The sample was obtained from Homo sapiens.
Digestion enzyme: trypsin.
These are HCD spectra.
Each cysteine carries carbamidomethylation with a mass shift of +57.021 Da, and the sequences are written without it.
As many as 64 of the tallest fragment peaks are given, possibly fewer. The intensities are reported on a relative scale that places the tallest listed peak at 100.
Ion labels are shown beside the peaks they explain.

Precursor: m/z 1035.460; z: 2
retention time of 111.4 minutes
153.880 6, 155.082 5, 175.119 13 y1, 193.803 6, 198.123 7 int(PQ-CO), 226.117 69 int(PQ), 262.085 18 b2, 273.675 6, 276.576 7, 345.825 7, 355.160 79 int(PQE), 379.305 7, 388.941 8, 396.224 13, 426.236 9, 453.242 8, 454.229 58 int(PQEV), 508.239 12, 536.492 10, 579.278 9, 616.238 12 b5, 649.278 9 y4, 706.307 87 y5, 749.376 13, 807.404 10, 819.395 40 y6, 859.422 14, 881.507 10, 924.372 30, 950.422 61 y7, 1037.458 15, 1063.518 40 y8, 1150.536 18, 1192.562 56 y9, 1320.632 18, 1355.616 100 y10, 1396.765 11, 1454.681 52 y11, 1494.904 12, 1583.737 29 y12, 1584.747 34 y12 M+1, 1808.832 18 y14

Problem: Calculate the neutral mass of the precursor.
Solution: M = (m/z − 1.00728) × 2 = 2068.905 Da.

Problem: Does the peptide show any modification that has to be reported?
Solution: None.

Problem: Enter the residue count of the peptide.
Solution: A total of 16 residues.

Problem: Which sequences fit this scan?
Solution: TCPQEVYELMLGCWQR (confidence 90%)

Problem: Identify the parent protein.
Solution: BDNF/NT-3 growth factors receptor (NTRK2, Q16620), residues 777 to 792.

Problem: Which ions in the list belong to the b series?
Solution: b2 and b5.

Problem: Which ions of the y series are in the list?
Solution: y1, y4, y5, y6, y7, y8, y9, y10, y11, y12 and y14.

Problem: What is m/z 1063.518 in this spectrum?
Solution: m/z 1063.518 is assigned as y8, that is, the last 8 residues (LMLGCWQR), charge 1+.